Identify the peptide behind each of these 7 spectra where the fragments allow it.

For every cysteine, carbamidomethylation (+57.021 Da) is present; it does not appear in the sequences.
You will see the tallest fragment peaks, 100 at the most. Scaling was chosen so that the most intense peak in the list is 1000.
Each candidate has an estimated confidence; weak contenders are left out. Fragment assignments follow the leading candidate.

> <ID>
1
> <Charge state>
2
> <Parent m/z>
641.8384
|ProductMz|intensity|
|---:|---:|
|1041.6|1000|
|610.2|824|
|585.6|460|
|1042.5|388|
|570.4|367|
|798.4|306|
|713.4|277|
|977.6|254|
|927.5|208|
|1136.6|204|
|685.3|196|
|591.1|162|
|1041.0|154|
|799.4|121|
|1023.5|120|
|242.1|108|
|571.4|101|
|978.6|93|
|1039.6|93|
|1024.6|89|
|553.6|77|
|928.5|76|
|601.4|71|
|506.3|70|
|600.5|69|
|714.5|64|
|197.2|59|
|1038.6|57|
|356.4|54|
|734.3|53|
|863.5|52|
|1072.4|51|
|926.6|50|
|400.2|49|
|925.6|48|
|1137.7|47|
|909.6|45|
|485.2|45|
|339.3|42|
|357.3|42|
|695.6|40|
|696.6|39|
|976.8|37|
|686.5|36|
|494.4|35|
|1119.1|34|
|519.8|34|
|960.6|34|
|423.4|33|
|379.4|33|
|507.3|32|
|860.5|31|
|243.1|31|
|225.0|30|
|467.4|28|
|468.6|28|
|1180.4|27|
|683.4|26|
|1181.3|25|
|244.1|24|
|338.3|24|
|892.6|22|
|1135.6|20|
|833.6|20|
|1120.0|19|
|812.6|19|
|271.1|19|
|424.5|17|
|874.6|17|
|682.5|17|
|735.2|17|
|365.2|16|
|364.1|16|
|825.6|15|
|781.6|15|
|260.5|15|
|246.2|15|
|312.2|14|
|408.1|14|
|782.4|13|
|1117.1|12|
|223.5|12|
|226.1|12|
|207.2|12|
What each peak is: 423.4 -> y3, 570.4 -> y4, 685.3 -> y5, 798.4 -> y6, 927.5 -> y7, 1041.6 -> y8, 585.6 -> y9 2+, 356.4 -> b3, 485.2 -> b4, 713.4 -> b6, 860.5 -> b7, 1023.5 -> b8, 1136.6 -> b9, 338.3 -> b3-H2O, 339.3 -> b3-NH3, 467.4 -> b4-H2O, 571.4 -> y4 isotope, 686.5 -> y5 isotope, 714.5 -> b6 isotope, 799.4 -> y6 isotope, 928.5 -> y7 isotope, 1024.6 -> b8 isotope, 1042.5 -> y8 isotope, 1137.7 -> b9 isotope
Potential peptides:
1. IKNEIN(+0.98)M(+15.99)YIK | 99%
Modifications: deamidation on N6 and oxidation on M7
Molecular formula: C57H95N13O18S
Calculated monoisotopic mass: 1281.6639 Da

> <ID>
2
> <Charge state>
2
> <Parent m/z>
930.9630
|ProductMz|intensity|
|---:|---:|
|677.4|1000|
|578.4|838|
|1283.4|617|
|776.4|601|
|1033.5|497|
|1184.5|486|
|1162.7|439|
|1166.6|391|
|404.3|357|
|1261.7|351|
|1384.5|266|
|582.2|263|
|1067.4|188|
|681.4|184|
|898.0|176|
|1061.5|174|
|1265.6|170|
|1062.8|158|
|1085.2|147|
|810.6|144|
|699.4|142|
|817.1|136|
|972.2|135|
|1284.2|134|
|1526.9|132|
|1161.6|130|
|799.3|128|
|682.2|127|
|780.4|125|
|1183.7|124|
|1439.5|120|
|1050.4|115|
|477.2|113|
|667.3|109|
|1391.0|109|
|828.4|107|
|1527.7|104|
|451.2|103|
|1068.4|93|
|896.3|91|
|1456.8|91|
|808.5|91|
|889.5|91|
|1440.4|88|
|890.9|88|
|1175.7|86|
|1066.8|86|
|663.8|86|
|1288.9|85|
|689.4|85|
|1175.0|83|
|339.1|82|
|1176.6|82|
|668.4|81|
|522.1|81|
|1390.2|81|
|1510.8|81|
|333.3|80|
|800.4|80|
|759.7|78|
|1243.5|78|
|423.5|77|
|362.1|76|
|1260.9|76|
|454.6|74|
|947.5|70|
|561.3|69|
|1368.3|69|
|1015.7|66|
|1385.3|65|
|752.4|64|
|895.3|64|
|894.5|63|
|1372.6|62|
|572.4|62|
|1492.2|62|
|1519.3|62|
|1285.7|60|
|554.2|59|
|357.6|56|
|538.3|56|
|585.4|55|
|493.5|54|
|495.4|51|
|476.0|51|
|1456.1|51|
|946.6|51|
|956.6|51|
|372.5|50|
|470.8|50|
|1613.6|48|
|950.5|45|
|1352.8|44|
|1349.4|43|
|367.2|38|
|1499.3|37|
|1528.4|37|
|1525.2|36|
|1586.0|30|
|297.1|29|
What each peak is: 362.1 -> y3, 477.2 -> y4, 578.4 -> y5, 677.4 -> y6, 776.4 -> y7, 889.5 -> y8, 946.6 -> y9, 1033.5 -> y10, 1162.7 -> y11, 1261.7 -> y12, 759.7 -> y14 2+, 817.1 -> y15 2+, 699.4 -> b6, 828.4 -> b7, 1184.5 -> b11, 1283.4 -> b12, 1384.5 -> b13, 1613.6 -> b15, 561.3 -> y5-NH3, 1243.5 -> y12-H2O, 1372.6 -> y13-H2O, 582.2 -> b5-H2O, 681.4 -> b6-H2O, 1067.4 -> b10-H2O, 1166.6 -> b11-H2O, 1265.6 -> b12-H2O, 1284.2 -> b12 isotope, 1385.3 -> b13 isotope
Potential peptides:
1. EVNQEVQ(+0.98)SGLVVTDNTK | 99%
Modifications: deamidation on Q7
Molecular formula: C77H129N21O32
Calculated monoisotopic mass: 1859.9113 Da

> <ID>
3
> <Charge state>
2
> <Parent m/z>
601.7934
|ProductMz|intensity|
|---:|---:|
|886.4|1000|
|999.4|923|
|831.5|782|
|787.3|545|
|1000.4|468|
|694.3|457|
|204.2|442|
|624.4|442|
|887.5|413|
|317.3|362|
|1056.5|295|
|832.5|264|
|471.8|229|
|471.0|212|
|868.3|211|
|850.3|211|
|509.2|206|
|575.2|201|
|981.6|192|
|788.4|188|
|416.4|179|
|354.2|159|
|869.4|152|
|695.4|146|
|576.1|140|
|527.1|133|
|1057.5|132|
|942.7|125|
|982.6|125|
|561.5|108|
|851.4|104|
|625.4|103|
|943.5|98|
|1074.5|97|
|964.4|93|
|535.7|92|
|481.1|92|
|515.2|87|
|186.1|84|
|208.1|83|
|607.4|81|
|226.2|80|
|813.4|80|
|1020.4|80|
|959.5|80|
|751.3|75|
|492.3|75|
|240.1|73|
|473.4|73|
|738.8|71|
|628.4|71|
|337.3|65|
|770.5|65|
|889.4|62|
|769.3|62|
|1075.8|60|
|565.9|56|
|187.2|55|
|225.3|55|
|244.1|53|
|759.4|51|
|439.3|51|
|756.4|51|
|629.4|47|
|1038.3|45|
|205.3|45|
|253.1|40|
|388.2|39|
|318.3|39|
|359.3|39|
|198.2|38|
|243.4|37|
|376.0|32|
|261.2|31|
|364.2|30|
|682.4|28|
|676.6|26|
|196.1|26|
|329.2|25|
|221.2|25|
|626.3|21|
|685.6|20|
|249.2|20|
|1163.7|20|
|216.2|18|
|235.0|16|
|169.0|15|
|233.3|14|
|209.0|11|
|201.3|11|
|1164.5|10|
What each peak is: 204.2 -> y2, 317.3 -> y3, 416.4 -> y4, 694.3 -> y6, 831.5 -> y7, 959.5 -> y8, 244.1 -> b2, 509.2 -> b4, 624.4 -> b5, 787.3 -> b6, 886.4 -> b7, 999.4 -> b8, 1056.5 -> b9, 186.1 -> y2-H2O, 813.4 -> y7-H2O, 226.2 -> b2-H2O, 354.2 -> b3-H2O, 492.3 -> b4-NH3, 607.4 -> b5-NH3, 769.3 -> b6-H2O, 868.3 -> b7-H2O, 981.6 -> b8-H2O, 216.2 -> a2, 759.4 -> a6, 625.4 -> b5 isotope, 695.4 -> y6 isotope, 788.4 -> b6 isotope, 832.5 -> y7 isotope, 869.4 -> b7-H2O isotope, 887.5 -> b7 isotope, 982.6 -> b8-H2O isotope, 1000.4 -> b8 isotope, 1057.5 -> b9 isotope
Potential peptides:
1. (+27.99)-SQQHDYVIGK | 90%
Modifications: formylation on the N-terminus
Molecular formula: C52H79N15O18
Calculated monoisotopic mass: 1201.5728 Da

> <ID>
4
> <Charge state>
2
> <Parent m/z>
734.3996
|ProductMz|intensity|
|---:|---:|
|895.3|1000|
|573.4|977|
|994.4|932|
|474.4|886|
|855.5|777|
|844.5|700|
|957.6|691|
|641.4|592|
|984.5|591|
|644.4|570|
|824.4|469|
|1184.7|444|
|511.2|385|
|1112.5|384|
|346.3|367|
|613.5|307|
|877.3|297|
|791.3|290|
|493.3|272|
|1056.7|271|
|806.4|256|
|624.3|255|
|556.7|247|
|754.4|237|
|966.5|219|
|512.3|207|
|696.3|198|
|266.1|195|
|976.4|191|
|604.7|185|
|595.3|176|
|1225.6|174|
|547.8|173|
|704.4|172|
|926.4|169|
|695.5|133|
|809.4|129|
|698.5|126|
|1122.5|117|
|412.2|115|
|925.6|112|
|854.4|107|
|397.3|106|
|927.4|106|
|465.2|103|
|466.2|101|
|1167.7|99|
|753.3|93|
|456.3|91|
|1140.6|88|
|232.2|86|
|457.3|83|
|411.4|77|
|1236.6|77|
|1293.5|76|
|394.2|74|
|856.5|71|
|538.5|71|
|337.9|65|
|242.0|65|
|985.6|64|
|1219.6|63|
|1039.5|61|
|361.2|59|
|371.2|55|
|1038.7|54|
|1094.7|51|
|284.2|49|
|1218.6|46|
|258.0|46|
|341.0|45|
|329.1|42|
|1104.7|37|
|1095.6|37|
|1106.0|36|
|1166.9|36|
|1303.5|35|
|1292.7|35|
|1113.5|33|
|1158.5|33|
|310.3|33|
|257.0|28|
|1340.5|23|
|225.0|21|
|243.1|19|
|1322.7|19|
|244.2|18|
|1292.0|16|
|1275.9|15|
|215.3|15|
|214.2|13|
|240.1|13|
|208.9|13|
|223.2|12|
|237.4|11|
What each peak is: 232.2 -> y2, 346.3 -> y3, 474.4 -> y4, 573.4 -> y5, 644.4 -> y6, 844.5 -> y8, 957.6 -> y9, 1056.7 -> y10, 1184.7 -> y11, 284.2 -> b2, 412.2 -> b3, 511.2 -> b4, 624.3 -> b5, 824.4 -> b7, 1122.5 -> b10, 1236.6 -> b11, 214.2 -> y2-H2O, 329.1 -> y3-NH3, 456.3 -> y4-H2O, 698.5 -> y7-NH3, 1038.7 -> y10-H2O, 1167.7 -> y11-NH3, 266.1 -> b2-H2O, 394.2 -> b3-H2O, 493.3 -> b4-H2O, 1104.7 -> b10-H2O, 1094.7 -> a10
Potential peptides:
1. (+42.01)-LQQVIEAAVQNGR | 90%
Modifications: acetylation on the N-terminus
Molecular formula: C62H106N20O21
Calculated monoisotopic mass: 1466.7841 Da

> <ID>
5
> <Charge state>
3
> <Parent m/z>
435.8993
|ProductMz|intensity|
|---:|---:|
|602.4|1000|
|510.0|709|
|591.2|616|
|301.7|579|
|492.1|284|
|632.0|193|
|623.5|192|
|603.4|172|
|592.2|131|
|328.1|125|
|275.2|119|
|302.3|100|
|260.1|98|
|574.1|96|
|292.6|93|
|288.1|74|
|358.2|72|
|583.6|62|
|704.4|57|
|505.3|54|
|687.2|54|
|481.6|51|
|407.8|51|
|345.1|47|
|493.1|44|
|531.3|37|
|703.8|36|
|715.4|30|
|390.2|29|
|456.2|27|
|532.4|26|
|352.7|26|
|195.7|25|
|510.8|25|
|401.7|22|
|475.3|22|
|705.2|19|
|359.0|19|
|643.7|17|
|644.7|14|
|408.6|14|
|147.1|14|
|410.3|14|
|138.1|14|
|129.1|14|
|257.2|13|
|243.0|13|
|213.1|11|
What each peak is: 275.2 -> y2, 390.2 -> y3, 505.3 -> y4, 602.4 -> y5, 301.7 -> y5 2+, 715.4 -> y6, 358.2 -> y6 2+, 407.8 -> y7 2+, 510.0 -> y9 2+, 583.6 -> y10 2+, 288.1 -> b2, 345.1 -> b3, 492.1 -> b4, 591.2 -> b5, 704.4 -> b6, 352.7 -> b6 2+, 292.6 -> y5-H2O 2+, 328.1 -> b3-NH3, 475.3 -> b4-NH3, 260.1 -> a2, 574.1 -> b5-NH3 or y10-H2O 2+, 493.1 -> b4 isotope, 592.2 -> b5 isotope, 603.4 -> y5 isotope, 705.2 -> b6 isotope
Potential peptides:
1. (+26.02)-NFGFVIPDDKK | 85%
Modifications: an acetaldehyde adduct on the N-terminus
Calculated monoisotopic mass: 1304.6765 Da

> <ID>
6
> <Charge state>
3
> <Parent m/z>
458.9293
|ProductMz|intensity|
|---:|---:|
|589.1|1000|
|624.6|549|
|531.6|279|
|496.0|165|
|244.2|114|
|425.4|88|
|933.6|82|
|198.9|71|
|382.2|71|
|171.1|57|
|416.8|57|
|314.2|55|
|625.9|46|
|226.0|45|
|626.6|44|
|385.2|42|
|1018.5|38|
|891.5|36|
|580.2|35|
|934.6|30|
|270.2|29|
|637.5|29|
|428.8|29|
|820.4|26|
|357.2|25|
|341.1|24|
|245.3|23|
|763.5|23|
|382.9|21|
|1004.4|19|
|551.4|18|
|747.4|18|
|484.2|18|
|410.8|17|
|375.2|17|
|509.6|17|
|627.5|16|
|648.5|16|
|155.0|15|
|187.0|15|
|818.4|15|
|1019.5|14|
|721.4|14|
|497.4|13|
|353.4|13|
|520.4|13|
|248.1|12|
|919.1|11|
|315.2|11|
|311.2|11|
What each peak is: 244.2 -> y2, 357.2 -> y3, 763.5 -> y7, 382.2 -> y7 2+, 891.5 -> y9, 496.0 -> y10 2+, 531.6 -> y11 2+, 589.1 -> y12 2+, 624.6 -> y13 2+, 314.2 -> b3, 385.2 -> b4, 1018.5 -> b11, 171.1 -> a2, 1019.5 -> b11 isotope
Potential peptides:
1. (+26.02)-TADAVGAHGIVIPK | 75%

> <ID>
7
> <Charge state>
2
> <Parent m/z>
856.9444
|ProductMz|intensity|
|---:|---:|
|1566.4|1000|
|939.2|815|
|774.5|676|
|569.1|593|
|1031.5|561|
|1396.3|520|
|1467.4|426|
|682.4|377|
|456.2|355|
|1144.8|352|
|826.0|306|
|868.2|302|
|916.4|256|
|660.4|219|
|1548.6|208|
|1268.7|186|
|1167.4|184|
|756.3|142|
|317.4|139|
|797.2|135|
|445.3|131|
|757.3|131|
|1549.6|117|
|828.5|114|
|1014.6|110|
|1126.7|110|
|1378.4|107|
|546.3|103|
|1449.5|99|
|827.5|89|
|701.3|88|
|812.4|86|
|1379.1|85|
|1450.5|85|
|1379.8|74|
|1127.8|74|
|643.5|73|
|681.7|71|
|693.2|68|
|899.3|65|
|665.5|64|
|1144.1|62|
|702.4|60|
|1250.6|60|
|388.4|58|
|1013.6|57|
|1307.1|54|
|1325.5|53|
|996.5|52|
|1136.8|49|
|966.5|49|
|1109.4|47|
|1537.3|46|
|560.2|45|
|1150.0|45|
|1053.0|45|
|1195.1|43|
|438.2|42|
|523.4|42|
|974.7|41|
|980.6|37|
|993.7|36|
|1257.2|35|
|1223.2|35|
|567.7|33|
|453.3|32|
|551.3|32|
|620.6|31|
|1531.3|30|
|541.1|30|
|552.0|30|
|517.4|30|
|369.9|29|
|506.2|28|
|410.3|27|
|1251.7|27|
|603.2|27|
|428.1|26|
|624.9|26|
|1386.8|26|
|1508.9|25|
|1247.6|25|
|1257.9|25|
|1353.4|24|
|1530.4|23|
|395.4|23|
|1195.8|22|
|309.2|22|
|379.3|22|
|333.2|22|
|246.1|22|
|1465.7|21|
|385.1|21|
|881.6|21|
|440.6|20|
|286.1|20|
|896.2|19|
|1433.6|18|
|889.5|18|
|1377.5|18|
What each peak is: 246.1 -> y2, 317.4 -> y3, 445.3 -> y5, 546.3 -> y6, 660.4 -> y7, 774.5 -> y8, 916.4 -> y10, 1031.5 -> y11, 1144.8 -> y12, 1386.8 -> y14, 456.2 -> b4, 569.1 -> b5, 682.4 -> b6, 797.2 -> b7, 868.2 -> b8, 939.2 -> b9, 1167.4 -> b11, 1268.7 -> b12, 1325.5 -> b13, 1467.4 -> b15, 756.3 -> y8-H2O, 827.5 -> y9-H2O, 828.5 -> y9-NH3, 1014.6 -> y11-NH3, 1126.7 -> y12-H2O, 309.2 -> b3-H2O, 438.2 -> b4-H2O, 551.3 -> b5-H2O, 665.5 -> b6-NH3, 1250.6 -> b12-H2O, 1378.4 -> b14-H2O, 1449.5 -> b15-H2O, 1548.6 -> b16-H2O, 1127.8 -> y12-H2O isotope, 1450.5 -> b15-H2O isotope, 1549.6 -> b16-H2O isotope
Potential peptides:
1. (+27.99)-LANEILDAANNTGAAVK | 90%
Modifications: formylation on the N-terminus
Molecular formula: C72H121N21O27
Calculated monoisotopic mass: 1711.8741 Da

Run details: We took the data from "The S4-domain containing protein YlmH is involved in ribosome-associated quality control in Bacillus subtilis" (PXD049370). The specimen is from Bacillus subtilis subsp. subtilis str. 168. The study looks for new ribosome rescue factors in Bacillus subtilis and identifies YlmH as a ribosome-associated quality control factor. Proteomics of anti-FLAG pull-downs (YlmH-FLAG, other tagged proteins and an untagged control) confirmed that YlmH co-purifies with 50S ribosomal subunit proteins. The protease used was trypsin. Mass spectrometer: Q Exactive Plus. Expect fragment mass errors of up to 0.5 m/z.